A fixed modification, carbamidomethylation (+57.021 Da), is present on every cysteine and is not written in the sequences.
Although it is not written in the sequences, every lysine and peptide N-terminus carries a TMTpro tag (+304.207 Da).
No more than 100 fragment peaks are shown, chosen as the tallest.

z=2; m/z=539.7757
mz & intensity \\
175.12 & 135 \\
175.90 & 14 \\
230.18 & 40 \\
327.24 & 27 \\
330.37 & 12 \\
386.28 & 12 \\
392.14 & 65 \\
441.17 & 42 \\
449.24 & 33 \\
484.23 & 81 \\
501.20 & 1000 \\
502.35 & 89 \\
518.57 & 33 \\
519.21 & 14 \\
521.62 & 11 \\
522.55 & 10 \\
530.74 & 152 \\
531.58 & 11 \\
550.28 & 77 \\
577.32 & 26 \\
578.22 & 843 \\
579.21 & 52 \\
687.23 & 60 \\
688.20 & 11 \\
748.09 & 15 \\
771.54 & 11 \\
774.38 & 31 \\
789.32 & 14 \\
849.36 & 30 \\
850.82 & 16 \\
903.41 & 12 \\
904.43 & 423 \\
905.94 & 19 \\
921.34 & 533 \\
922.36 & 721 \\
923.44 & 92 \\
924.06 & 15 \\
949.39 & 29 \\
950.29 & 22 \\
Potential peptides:
#1 SDADNPR, probability 0.70
What each peak is:
mz,ion
175.12,y1
392.14,b1
484.23,y4-NH3
501.20,y4
502.35,y4 13C
530.74,parent-H2O++
550.28,a3
578.22,b3
579.21,b3 13C
687.23,y6
688.20,y6 13C
789.32,b5-H2O
904.43,b6

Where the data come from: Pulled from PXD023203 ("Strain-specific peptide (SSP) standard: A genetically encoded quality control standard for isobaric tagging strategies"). The biological source of the sample is Mus musculus. Conditions of this sample: material: liver; mixed channels: liver from 8 mouse strains (129S1/SvImJ, A/J, C57BL/6J, CAST/EiJ, NOD/ShiLtJ, NZO/HlLtJ, PWK/PhJ, WSB/EiJ). enzyme=trypsin. Spectra from Orbitrap Eclipse, fragmentation method CID. Fragments were measured at unit resolution, so match them within 0.5 m/z.